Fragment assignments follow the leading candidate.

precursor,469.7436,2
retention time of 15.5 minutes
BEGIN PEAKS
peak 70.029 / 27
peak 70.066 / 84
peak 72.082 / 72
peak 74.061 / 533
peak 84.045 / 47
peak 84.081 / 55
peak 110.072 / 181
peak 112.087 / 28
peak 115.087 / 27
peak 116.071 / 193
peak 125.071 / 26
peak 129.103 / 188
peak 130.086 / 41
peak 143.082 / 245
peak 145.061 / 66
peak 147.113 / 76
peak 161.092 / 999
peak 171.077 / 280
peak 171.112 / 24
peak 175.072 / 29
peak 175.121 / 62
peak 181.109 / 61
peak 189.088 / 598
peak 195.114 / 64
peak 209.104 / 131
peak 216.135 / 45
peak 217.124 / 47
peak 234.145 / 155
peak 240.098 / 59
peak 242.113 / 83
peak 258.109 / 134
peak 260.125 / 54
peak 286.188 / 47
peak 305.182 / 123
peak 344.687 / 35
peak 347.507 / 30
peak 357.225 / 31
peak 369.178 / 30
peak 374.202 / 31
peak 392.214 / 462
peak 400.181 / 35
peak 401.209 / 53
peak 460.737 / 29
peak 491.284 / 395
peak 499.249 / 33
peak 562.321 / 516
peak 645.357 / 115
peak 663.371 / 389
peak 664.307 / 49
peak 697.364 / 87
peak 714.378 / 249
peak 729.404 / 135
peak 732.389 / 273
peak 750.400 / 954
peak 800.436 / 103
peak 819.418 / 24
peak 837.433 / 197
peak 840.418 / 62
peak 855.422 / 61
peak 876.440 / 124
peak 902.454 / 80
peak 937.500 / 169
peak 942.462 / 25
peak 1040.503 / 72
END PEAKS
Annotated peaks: {"72.082": "imm(V)", "74.061": "a1", "84.081": "imm(K-NH3)", "129.103": "y1-H2O", "130.086": "y1-NH3", "147.113": "y1", "161.092": "a2", "171.077": "b2-H2O", "171.112": "int AV", "175.072": "int SS", "189.088": "b2", "216.135": "y2-H2O", "234.145": "y2", "242.113": "int STA-H2O", "258.109": "b3-H2O", "260.125": "int STA", "305.182": "y3", "374.202": "y4-H2O", "392.214": "y4", "460.737": "precursor-H2O²⁺", "491.284": "y5", "562.321": "y6", "645.357": "y7-H2O", "663.371": "y7", "732.389": "y8-H2O", "750.400": "y8", "819.418": "y9-H2O", "837.433": "y9"}
Peptide: TSSTAVSASK 0.99
Elemental formula: C37H67N11O17; Mass error: +1.1 ppm; Cleavages seen: 9 of 9; Protein: Zinc finger RNA-binding protein (ZFR, Q96KR1); Taxon: Homo sapiens; Stretches of unproven order: none

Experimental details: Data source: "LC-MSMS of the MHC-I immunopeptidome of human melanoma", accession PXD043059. The sample was obtained from Homo sapiens. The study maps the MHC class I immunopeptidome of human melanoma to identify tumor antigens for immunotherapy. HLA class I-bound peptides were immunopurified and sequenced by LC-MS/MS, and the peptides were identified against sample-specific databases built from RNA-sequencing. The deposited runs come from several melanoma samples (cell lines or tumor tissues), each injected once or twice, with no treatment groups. The sample: extract: MHC class I immunoprecipitated peptides. The workflow contained no protease digestion step. Recorded on orbitrap.